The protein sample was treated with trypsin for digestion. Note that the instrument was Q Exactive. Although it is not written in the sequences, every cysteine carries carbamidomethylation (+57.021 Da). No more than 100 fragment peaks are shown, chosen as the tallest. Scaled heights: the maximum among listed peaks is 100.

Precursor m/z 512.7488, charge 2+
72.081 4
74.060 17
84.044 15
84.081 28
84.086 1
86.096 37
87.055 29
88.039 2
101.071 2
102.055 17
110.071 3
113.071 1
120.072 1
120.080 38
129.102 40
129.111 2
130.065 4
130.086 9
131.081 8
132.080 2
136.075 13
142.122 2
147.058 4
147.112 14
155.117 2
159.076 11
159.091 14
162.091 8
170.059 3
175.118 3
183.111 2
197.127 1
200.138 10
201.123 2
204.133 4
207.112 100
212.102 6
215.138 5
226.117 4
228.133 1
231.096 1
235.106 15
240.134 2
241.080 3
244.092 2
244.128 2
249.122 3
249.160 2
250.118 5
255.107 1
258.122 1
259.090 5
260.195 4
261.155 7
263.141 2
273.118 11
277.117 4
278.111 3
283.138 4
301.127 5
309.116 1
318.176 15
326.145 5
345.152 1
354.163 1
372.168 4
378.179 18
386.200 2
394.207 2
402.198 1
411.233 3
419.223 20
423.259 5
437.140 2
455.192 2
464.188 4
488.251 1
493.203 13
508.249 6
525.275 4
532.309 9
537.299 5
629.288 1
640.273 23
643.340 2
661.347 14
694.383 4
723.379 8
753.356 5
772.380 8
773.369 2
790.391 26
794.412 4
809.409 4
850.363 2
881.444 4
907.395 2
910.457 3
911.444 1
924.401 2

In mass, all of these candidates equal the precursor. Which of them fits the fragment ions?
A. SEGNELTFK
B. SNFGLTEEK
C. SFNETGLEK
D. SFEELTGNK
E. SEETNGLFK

D
Matched b and y ions: 1 for A, 1 for B, 3 for C, 8 for D and 1 for E.

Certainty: 0.99
Matched peaks:
* 74.060 = imm(T)
* 84.044 = imm(E-H2O)
* 84.081 = imm(K-NH3)
* 86.096 = imm(L/I)
* 87.055 = imm(N)
* 102.055 = imm(E)
* 120.080 = imm(F)
* 129.102 = y1-H2O
* 130.086 = y1-NH3
* 131.081 = internal TG-CO
* 147.112 = y1
* 159.076 = internal TG
* 197.127 = internal LT-H2O
* 207.112 = a2
* 215.138 = internal LT
* 231.096 = internal EE-CO
* 235.106 = b2
* 241.080 = internal EE-H2O
* 244.128 = y2-NH3
* 249.122 = internal FE-CO
* 255.107 = internal TGN-H2O
* 259.090 = internal EE
* 261.155 = y2
* 273.118 = internal TGN
* 277.117 = internal FE
* 318.176 = y3
* 386.200 = internal LTGN
* 402.198 = y4-NH3
* 419.223 = y4
* 532.309 = y5
* 643.340 = y6-H2O
* 661.347 = y6
* 772.380 = y7-H2O
* 773.369 = y7-NH3
* 790.391 = y7